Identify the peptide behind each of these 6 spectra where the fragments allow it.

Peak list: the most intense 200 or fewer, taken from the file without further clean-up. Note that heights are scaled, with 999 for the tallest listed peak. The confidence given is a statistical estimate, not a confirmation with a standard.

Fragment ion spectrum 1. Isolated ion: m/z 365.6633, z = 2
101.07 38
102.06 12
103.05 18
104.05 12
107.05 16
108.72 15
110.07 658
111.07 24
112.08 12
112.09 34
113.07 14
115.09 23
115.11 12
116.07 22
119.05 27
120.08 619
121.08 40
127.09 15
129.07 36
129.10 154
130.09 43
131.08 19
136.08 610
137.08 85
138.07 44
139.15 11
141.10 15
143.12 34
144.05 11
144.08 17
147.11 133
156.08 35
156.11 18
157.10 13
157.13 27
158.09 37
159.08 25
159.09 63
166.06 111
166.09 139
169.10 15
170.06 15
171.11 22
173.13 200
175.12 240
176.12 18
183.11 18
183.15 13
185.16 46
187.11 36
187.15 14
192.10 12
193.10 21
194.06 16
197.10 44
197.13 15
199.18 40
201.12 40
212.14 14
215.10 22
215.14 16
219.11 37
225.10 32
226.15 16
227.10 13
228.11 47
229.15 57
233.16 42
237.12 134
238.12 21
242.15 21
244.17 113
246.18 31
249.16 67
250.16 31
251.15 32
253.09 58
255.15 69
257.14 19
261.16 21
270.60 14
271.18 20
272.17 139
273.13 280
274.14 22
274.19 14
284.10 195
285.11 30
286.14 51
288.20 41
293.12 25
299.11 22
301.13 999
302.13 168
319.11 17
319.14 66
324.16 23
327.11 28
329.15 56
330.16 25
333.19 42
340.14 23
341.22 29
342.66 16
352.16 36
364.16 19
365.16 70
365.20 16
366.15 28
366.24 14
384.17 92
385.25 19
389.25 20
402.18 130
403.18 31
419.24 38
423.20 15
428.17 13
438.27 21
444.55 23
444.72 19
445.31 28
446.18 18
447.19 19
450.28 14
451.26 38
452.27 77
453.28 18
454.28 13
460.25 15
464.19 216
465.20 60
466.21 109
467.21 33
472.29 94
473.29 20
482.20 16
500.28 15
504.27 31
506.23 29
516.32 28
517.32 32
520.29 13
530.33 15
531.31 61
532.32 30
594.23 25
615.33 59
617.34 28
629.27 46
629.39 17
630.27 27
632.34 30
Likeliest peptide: no reliable match

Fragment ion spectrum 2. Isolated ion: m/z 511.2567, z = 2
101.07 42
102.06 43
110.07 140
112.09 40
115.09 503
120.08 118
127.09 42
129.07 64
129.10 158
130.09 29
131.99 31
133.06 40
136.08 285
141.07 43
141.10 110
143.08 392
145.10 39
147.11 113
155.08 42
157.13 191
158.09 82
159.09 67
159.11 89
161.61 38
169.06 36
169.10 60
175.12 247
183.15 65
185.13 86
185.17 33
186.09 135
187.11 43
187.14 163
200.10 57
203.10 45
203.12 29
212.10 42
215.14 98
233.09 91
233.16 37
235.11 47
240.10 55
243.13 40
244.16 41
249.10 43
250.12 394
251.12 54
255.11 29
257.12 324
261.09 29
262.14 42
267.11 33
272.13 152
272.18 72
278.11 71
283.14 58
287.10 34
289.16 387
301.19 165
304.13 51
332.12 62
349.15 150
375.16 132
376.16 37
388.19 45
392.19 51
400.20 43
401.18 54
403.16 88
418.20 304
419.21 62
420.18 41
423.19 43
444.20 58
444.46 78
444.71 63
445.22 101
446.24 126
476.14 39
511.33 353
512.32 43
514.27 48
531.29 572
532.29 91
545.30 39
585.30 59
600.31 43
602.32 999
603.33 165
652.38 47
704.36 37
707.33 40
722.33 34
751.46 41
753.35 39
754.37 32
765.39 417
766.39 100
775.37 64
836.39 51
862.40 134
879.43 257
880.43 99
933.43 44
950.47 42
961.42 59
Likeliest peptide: unassigned

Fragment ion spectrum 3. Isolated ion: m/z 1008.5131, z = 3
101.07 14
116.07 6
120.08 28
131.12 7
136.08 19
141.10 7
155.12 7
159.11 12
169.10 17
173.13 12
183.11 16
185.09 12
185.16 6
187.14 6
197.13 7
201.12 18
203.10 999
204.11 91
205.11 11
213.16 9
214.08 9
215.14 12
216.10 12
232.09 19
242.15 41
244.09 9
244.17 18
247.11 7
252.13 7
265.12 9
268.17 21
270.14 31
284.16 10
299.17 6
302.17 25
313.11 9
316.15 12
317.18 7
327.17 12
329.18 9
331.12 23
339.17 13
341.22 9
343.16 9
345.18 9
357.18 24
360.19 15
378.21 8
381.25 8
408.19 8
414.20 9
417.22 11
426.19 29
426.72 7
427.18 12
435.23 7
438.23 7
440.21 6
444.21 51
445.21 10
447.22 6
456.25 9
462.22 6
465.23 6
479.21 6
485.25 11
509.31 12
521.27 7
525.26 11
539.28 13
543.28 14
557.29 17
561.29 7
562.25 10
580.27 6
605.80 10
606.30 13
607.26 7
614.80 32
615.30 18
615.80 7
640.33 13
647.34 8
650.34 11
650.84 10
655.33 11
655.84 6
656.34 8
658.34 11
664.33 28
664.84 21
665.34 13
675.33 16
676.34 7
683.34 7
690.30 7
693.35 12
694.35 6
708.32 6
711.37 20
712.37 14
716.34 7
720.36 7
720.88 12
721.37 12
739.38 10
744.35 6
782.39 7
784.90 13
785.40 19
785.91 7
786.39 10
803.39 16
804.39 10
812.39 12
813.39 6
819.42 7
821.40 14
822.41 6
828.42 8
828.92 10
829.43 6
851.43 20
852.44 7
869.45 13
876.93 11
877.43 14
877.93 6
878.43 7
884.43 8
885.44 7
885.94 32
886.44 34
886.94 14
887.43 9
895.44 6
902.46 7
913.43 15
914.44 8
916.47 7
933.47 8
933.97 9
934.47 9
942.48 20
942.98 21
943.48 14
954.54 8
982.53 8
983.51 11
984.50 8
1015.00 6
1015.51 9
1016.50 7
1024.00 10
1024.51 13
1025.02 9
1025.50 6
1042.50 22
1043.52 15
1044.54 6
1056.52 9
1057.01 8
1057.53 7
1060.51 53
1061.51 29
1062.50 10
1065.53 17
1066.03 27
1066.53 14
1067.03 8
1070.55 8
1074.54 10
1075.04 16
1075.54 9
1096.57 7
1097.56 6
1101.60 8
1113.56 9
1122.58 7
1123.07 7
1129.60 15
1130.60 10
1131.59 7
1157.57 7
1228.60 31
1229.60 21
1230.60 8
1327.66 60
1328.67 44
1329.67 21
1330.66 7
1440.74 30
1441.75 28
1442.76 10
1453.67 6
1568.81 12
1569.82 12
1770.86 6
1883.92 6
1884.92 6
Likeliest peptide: no confident match

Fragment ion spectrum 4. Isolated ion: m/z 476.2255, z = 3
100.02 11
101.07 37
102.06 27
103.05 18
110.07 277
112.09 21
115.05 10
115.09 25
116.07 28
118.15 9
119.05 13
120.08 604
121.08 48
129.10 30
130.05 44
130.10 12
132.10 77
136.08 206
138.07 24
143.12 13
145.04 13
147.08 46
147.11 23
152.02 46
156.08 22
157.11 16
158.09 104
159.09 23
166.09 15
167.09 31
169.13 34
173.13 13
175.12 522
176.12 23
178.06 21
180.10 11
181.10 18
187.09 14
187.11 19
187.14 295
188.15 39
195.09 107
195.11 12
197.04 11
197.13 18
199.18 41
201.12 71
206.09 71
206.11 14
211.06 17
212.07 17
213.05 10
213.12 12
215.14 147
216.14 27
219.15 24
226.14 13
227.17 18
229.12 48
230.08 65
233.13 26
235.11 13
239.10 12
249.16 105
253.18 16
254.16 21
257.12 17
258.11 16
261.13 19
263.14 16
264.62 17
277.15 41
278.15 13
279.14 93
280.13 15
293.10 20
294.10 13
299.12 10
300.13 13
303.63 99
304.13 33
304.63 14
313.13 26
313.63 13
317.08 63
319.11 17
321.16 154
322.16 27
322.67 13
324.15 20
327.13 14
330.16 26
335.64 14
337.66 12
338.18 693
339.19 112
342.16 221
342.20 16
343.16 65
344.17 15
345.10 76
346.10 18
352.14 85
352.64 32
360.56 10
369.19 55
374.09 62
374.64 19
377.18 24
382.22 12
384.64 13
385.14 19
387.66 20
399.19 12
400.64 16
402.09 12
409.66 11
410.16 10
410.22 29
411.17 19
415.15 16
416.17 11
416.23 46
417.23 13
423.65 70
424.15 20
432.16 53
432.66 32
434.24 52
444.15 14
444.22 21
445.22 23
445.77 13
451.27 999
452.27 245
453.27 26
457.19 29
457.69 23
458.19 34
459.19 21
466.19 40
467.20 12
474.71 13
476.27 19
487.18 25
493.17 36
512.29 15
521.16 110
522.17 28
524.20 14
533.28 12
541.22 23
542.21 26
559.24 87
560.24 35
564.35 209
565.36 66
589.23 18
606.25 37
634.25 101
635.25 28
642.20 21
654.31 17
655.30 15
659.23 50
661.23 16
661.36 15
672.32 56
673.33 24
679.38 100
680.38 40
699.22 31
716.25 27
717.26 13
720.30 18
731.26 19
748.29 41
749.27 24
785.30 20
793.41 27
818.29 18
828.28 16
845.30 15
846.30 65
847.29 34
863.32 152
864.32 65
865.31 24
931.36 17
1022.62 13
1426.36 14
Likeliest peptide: EKRS(+79.97)LS(+79.97)IYIR via the M+2 peak
P(correct): 95%
Fragment assignments: 451.27: y3+, 175.12: y1+, 452.27: y3+ 13C, 564.35: y4+, 136.08: Y immonium, 158.09: y1-NH3+, 565.36: y4+ 13C

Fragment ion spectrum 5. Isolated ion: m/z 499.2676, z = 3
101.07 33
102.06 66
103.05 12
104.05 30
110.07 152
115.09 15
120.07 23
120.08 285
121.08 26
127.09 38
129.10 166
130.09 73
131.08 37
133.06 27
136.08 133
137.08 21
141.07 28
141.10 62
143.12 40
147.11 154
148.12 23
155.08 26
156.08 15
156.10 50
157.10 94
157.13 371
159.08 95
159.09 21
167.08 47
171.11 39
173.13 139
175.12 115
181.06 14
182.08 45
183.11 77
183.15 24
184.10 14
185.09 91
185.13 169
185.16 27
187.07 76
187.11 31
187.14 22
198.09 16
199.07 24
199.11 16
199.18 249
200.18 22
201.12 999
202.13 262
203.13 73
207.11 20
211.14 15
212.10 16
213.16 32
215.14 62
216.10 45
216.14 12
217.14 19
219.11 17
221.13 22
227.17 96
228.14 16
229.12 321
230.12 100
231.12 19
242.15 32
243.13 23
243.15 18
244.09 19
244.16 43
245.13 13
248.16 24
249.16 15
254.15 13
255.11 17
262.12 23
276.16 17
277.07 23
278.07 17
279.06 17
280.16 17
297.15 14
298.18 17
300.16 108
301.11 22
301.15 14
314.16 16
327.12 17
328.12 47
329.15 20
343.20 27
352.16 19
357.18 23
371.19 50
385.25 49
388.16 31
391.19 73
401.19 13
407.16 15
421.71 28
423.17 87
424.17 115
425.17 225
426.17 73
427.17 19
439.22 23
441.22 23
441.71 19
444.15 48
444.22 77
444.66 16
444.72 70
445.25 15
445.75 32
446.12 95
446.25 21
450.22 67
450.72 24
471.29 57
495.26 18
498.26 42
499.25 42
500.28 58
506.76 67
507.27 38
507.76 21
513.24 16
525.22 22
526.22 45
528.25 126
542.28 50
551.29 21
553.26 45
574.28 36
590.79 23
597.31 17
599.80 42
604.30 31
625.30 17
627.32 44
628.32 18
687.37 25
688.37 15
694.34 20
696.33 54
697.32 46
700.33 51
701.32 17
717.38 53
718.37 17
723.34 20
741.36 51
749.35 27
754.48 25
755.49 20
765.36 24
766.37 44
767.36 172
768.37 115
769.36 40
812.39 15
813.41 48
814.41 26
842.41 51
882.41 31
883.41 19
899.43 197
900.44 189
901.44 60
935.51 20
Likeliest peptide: unidentified

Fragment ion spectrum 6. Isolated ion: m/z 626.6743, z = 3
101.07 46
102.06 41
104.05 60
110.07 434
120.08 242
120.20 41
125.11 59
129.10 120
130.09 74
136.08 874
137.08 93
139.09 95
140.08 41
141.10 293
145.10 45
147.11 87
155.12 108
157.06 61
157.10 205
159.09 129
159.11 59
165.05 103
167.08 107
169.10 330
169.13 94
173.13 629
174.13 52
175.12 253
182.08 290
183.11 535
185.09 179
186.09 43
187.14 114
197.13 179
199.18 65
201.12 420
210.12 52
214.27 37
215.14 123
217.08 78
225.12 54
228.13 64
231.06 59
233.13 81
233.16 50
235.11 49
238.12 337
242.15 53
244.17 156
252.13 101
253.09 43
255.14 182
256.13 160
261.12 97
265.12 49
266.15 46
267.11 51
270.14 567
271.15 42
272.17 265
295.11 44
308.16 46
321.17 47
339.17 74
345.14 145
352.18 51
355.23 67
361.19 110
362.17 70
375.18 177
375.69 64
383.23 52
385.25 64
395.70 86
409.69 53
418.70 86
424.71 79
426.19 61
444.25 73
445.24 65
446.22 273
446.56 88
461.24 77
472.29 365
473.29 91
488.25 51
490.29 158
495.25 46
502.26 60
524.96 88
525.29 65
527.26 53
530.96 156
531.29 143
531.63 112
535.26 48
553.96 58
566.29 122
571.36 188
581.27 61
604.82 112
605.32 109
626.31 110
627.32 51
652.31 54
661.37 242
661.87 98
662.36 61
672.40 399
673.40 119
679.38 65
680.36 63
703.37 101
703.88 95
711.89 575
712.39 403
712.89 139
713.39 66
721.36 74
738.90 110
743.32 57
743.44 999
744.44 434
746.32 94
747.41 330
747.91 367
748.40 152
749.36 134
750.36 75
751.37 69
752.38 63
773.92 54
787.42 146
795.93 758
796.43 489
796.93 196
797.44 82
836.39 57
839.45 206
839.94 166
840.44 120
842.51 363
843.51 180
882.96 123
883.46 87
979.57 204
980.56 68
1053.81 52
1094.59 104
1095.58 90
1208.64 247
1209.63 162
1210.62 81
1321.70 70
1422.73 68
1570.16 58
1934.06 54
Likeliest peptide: (+42.01)-KTLSKLS(+79.97)IS(+79.97)FVIALR
P(correct): 40%
Other contenders: (+42.01)-KTLS(+79.97)KLSIS(+79.97)FVIALR (35%); K(+42.01)TLSKLS(+79.97)IS(+79.97)FVIALR (15%); (+42.01)-KTLS(+79.97)KLS(+79.97)ISFVIALR (5%)
The site of the modification is ambiguous.
Fragment assignments under the best match: 795.93: b13++, 711.89: b12-H3PO4++, 270.14: y2-H2O+, 472.29: y4+ or b4+, 747.41: y12++, 272.17: b2+, 175.12: y1+, 120.08: F immonium, 157.10: y1-H2O+, 571.36: y5+, 255.14: b2-NH3+, 244.17: a2+, 605.32: b10-H3PO4++, 703.88: y11++ or b11++, 385.25: b3+

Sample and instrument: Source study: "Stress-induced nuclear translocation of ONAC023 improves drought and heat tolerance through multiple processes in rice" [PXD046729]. Biological source: Oryza sativa. The study asks how the rice NAC transcription factor ONAC023 is moved into the nucleus under drought and heat stress. Anti-FLAG immunoprecipitation followed by mass spectrometry was done on seedlings of a line overexpressing FLAG-tagged ONAC023 and on wild-type seedlings, after drought or heat stress, in two repeats, to find interacting proteins. Data were collected on LTQ Orbitrap Velos. Fragment masses are of low resolution, good to about 0.5 m/z.